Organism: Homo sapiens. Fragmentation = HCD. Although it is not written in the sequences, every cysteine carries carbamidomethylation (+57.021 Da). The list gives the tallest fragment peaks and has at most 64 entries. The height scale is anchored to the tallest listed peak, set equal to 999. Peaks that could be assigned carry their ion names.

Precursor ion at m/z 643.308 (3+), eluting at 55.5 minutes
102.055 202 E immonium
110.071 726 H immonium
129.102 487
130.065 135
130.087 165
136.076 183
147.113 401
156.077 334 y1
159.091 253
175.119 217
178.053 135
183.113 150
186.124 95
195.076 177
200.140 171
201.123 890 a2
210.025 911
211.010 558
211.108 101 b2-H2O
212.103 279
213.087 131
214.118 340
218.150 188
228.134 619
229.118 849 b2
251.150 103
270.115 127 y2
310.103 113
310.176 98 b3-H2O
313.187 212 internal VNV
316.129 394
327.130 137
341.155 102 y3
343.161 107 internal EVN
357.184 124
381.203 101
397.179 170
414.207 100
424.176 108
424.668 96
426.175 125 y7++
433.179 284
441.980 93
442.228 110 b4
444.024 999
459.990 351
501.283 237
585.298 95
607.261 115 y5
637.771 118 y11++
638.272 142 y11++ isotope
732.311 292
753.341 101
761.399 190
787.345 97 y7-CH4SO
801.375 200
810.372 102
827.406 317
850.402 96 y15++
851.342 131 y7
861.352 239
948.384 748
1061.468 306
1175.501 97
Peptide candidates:
1) VEVNVIHTANPM[+15.9949]EHANH (confidence 99%)
Modified residues: oxidation on M12
Theoretical neutral mass: 1926.9006 Da
Protein: Calsyntenin-1 (CLSTN1, O94985)
Position in protein: 808-824